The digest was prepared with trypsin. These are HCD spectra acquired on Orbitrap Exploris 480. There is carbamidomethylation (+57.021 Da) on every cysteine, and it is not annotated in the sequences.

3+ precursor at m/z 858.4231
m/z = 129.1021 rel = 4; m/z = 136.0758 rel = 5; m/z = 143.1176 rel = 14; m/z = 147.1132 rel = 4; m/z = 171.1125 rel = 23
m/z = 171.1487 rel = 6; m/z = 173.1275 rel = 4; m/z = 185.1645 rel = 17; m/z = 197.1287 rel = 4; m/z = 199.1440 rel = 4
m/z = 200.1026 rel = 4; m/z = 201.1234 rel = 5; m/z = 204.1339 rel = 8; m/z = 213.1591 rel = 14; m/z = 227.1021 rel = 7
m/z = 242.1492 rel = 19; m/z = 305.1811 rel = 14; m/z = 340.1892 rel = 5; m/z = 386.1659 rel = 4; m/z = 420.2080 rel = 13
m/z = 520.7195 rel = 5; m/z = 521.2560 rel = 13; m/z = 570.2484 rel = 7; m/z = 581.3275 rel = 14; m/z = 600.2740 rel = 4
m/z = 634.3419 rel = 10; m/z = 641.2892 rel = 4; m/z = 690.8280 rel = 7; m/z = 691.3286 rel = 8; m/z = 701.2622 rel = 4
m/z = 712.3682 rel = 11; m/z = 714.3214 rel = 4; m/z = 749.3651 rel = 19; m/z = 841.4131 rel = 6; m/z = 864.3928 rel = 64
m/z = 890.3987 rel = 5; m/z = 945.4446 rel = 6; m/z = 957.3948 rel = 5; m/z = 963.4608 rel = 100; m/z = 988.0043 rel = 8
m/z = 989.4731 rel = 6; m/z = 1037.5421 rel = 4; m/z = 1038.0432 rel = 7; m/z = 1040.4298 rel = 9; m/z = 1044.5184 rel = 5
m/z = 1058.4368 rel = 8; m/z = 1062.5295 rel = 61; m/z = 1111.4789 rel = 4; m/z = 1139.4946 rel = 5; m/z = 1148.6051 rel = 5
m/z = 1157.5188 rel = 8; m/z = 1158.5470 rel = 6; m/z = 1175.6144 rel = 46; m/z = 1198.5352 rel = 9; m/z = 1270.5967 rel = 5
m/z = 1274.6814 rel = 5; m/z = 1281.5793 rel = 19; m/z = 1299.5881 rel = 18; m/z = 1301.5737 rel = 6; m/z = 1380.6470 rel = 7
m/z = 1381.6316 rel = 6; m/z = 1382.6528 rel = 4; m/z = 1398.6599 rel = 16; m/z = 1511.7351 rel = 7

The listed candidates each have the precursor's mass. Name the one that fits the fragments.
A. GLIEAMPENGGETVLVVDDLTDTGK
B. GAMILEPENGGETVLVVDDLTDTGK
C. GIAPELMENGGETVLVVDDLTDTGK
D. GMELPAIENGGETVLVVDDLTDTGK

C, i.e. GIAPELMENGGETVLVVDDLTDTGK. Counting the matched b and y ions gives 19 for A, 19 for B, 21 for C and 19 for D.

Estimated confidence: 99%
Explained peaks:
  963.4608 y(9)
  864.3928 y(8)
  1062.5295 y(10)
  1175.6144 y(11)
  171.1125 b(2)
  242.1492 b(3)
  1281.5793 b(13)-H2O
  749.3651 y(7)
  1299.5881 b(13)
  185.1645 VL-CO internal
  1398.6599 b(14)
  143.1176 a(2)
  213.1591 VL internal
  305.1811 y(3)
  581.3275 b(6)
  521.2560 y(5)
  420.2080 y(4)
  712.3682 b(7)
  634.3419 y(6)
  1198.5352 b(12)
  204.1339 y(2)
  1380.6470 b(14)-H2O
  1511.7351 b(15)
  227.1021 PE internal
  1381.6316 b(14)-NH3
  171.1487 VV-CO internal
  841.4131 b(8)
  945.4446 y(9)-H2O
  1274.6814 y(12)
  1044.5184 y(10)-H2O
  201.1234 TV internal
  173.1275 TV-CO internal
  129.1021 y(1)-H2O
  199.1440 VV internal
  147.1132 y(1)